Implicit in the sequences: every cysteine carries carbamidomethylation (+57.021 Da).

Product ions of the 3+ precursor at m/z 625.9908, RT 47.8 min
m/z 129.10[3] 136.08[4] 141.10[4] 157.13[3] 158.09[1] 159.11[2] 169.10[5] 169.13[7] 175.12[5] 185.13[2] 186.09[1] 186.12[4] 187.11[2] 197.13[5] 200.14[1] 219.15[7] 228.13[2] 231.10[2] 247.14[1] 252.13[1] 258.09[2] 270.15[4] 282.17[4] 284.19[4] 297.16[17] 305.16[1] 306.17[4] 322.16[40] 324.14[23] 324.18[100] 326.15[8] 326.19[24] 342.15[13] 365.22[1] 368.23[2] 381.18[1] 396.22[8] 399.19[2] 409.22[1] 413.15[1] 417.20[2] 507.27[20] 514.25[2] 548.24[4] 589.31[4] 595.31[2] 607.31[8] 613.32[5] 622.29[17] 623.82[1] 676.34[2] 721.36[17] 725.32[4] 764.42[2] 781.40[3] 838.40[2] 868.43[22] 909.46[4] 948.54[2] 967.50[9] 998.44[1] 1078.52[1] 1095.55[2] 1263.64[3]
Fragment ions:
| m/z | ion |
|---|---|
| 158.09 | y1-NH3 |
| 159.11 | a2 |
| 169.10 | b2-H2O |
| 175.12 | y1 |
| 187.11 | b2 |
| 270.15 | b3-H2O |
| 297.16 | internal PAQ |
| 305.16 | y2-NH3 |
| 365.22 | internal PVPA |
| 396.22 | internal VPAQ |
| 399.19 | b4-H2O |
| 417.20 | b4 |
| 507.27 | y4 |
| 514.25 | b5 |
| 595.31 | b6-H2O |
| 613.32 | b6 |
| 622.29 | y5 |
| 623.82 | y11-NH3^2+ |
| 721.36 | y6 |
| 781.40 | b8 |
| 868.43 | y7 |
| 909.46 | b9 |
| 967.50 | y8 |
| 1078.52 | y9-NH3 |
| 1095.55 | y9 |
| 1263.64 | y11 |
Likeliest peptide: VSTEPVPAQVFVDGQFR (confident, 99%)
Monoisotopic mass: 1874.9527 Da; Precursor error: -1.1 ppm; Bonds covered: 11 of 16; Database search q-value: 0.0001; Protein's organism: Myxococcus xanthus

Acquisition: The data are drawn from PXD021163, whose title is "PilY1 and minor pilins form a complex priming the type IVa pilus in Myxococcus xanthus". Sample species: Myxococcus xanthus DK 1622. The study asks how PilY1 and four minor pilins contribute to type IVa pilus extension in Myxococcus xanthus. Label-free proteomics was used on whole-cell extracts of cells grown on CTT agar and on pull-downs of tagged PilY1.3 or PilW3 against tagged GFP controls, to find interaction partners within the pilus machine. Recorded for this sample: strain: DK1622 derivative. Proteins were digested with trypsin. The instrument in this experiment was Q Exactive.